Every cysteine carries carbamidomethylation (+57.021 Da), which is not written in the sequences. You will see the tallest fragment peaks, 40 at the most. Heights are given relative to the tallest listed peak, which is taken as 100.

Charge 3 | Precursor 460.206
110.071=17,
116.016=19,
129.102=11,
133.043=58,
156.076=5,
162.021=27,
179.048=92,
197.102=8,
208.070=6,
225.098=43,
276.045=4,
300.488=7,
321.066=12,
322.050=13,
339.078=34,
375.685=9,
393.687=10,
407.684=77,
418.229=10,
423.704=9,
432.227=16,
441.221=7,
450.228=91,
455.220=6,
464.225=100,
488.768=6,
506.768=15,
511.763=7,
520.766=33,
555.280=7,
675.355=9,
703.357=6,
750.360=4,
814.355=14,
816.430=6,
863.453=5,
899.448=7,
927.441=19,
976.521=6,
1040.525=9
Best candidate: SHGTRM(ox)QIICC - high, 99%
Molecular formula: C53H91N19O18S3
Calculated monoisotopic mass: 1377.5952 Da
Intensity explained: 64%
From protein: Acrosomal protein SP-10 (ACRV1, P26436)
Position in protein: 246-256
Species: Homo sapiens
Precursor neutral mass: 1377.596 Da
Termini: one end was not made by the enzyme
Residues whose order the peaks leave open: S1-H2, G3-Q7
Marked peaks: immonium H at 110.071, immonium C(cam) at 133.043, y1 at 179.048, a2 at 197.102, b2 at 225.098, y2-H2O at 321.066, y2 at 339.078, b7 2+ at 407.684, b8-H2O 2+ at 455.220, b8 2+ at 464.225, b9-H2O 2+ at 511.763, b9 2+ at 520.766, b7-CH4SO at 750.360, b7 at 814.355, a8 at 899.448, b8 at 927.441, b9 at 1040.525

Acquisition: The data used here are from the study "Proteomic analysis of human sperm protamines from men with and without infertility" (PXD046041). Taxon: Homo sapiens. Sample details: material: sperm; extract: acid-extracted protamines, gel bands of protamine 1 and 2. Protein digestion was performed with chymotrypsin. Spectra were acquired on Orbitrap Fusion Lumos.